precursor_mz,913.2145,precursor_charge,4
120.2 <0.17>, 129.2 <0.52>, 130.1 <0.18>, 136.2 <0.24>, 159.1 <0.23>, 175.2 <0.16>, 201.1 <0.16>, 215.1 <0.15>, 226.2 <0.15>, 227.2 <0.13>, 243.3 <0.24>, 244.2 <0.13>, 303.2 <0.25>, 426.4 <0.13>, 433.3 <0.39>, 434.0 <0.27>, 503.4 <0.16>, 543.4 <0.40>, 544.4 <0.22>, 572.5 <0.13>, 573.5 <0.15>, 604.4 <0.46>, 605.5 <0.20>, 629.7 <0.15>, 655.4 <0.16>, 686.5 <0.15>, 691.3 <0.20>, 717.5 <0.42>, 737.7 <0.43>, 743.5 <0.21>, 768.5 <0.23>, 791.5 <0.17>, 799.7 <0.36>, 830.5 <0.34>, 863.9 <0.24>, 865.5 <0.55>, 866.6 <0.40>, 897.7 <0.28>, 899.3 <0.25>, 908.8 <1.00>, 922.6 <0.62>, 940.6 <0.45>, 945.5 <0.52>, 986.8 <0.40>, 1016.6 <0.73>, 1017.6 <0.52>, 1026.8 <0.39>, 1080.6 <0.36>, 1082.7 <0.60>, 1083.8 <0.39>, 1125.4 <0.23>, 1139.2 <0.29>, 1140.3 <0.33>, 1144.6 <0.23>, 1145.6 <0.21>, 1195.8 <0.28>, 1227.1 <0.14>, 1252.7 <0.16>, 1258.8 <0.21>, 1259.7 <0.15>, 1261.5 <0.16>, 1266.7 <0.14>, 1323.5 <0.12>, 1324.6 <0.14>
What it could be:
#1 CEDLECYVKEIDAAKENVILINKADLLTAEQR (0.99)
Bond coverage: 15 of 31; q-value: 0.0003; From protein: Large subunit GTPase 1 homolog (Lsg1, Q3UM18); Position in protein: 191-222; Precursor neutral mass: 3648.829 Da
What each peak is: 136.2 = imm(Y), 175.2 = y1, 215.1 = b2-H2O, 303.2 = y2, 503.4 = y4, 604.4 = y5, 605.5 = y5 M+1, 686.5 = y12 2+, 717.5 = y6, 737.7 = y20 3+, 799.7 = y14 2+, 830.5 = y7, 899.3 = y24 3+, 908.8 = precursor-H2O 4+, 945.5 = y8, 986.8 = y26 3+, 1016.6 = y9, 1017.6 = y9 M+1, 1026.8 = b18 2+, 1140.3 = b20 2+ or y30 3+, 1144.6 = y10, 1145.6 = y10 M+1, 1258.8 = y11, 1259.7 = y11 M+1

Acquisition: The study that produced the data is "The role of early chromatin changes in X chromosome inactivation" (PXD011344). Organism of origin: Mus musculus. Protease for the digest: trypsin. These are HCD spectra acquired on Orbitrap Fusion. Fragments were measured at unit resolution, so match them within 0.5 m/z.